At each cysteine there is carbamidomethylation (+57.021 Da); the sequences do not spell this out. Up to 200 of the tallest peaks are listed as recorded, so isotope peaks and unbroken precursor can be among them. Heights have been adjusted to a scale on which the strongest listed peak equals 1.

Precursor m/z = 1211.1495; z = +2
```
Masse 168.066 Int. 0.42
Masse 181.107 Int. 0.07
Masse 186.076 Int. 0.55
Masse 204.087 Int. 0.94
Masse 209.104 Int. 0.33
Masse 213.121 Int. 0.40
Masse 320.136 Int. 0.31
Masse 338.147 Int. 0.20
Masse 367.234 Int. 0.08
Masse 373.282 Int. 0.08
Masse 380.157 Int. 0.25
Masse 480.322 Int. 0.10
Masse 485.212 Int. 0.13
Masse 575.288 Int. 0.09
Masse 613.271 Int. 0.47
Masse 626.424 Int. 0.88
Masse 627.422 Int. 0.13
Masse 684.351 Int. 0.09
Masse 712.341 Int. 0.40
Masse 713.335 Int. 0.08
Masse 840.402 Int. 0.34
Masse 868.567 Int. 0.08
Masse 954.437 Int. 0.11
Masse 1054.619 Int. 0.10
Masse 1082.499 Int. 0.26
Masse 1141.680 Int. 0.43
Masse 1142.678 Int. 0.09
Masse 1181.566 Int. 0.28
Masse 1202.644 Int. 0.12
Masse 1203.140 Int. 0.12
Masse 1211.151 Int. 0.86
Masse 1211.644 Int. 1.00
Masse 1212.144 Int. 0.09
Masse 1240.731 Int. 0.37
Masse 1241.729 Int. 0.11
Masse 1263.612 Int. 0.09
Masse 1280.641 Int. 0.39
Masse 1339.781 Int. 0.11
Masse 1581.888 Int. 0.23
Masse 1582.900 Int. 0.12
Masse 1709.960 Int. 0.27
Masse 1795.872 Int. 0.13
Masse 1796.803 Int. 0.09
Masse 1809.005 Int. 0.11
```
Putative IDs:
#1 HAEFQVQNQVVSGENKPGVLLK (almost certain, 99%)
Formula: C107H173N31O33; Precursor mass error: +1.3 ppm; Cleavages seen: 14 of 21; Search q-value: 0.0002; Protein's organism: Dreissena polymorpha; Order not fixed by the main ion series: H1-A2, G13-E14, N15-K16, P17-V19, L20-K22
Ions assigned:
373.282 y(3) +LLK
626.424 y(6) +PGV
868.567 y(8) +NK
1054.619 y(10) +GE
1141.680 y(11) +S
1240.731 y(12) +V
1339.781 y(13) +V
1581.888 y(15) +NQ
1709.960 y(16) +Q
1809.005 y(17) +V
209.104 b(2) +HA
338.147 b(3) +E
485.212 b(4) +F
613.271 b(5) +Q
712.341 b(6) +V
840.402 b(7) +Q
954.437 b(8) +N
1082.499 b(9) +Q
1181.566 b(10) +V
1280.641 b(11) +V
684.351 b(12) 2+ +S
1795.872 b(16)
320.136 b(3)-H2O
1263.612 b(11)-NH3
181.107 a(2)
1202.644 parent-NH3 2+
1211.151 parent 2+
367.234 internal-PGVL
627.422 y(6) iso1
1142.678 y(11) iso1
1203.140 parent-NH3 2+ iso1
1211.644 parent 2+ iso1
1212.144 parent 2+ iso2
1241.729 y(12) iso1
1582.900 y(15) iso1

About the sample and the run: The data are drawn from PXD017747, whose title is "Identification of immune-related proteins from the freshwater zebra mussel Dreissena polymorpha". Taxon: Dreissena polymorpha. Protease: trypsin. Source instrument: Q Exactive HF.